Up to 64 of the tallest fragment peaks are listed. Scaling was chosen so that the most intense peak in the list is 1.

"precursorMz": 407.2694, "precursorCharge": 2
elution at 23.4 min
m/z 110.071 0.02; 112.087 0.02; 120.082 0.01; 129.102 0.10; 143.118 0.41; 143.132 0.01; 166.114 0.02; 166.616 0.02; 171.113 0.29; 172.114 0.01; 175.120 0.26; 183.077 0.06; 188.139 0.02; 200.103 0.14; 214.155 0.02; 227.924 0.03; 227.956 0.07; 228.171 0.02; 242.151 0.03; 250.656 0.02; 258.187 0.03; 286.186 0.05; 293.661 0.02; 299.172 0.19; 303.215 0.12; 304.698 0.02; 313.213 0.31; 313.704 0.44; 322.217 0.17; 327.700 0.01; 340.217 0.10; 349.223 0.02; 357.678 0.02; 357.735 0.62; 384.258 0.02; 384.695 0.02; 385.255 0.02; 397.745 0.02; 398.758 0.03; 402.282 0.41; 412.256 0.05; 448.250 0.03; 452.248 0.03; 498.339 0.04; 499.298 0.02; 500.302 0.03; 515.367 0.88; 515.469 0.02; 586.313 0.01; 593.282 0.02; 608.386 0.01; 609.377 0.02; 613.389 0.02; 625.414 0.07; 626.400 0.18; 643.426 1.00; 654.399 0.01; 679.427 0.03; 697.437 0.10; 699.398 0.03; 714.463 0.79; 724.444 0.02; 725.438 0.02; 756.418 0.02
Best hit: VAQLVKR
Reliability: 99%
Modifications: none
Elemental formula: C36H68N12O9
Precursor mass error: +1.3 ppm
Explained intensity: 83%
Backbone bonds with an ion: 6 of 6
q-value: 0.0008
Precursor neutral mass: 812.524 Da
Explained peaks:
643.426: y5
515.367: y4
714.463: y6
357.735: y6^2+
313.704: y5-17^2+
402.282: y3
143.118: a2
171.113: b2
175.120: y1
299.172: b3
626.400: y5-17
322.217: y5^2+
200.103: AQ internal
303.215: y2
697.437: y6-17
286.186: y2-17
412.256: b4
498.339: y4-17
242.151: QL internal
398.758: precursor-17^2+
258.187: y4^2+
385.255: y3-17
349.223: y6-17^2+
112.087: imm. R-17
214.155: QL-28 internal
228.171: VK internal
384.258: a4
172.114: b2 isotope

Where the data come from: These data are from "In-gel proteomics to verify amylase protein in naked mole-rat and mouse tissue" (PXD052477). Species listed for the study: Mus musculus and Heterocephalus glaber. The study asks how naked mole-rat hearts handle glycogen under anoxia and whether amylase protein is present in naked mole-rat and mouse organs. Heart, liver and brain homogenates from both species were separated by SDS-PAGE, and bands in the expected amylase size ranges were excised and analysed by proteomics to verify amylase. Sample details: extract: in-gel tryptic digest. Digested with trypsin. MS/MS on Orbitrap Exploris 480, fragmentation by HCD.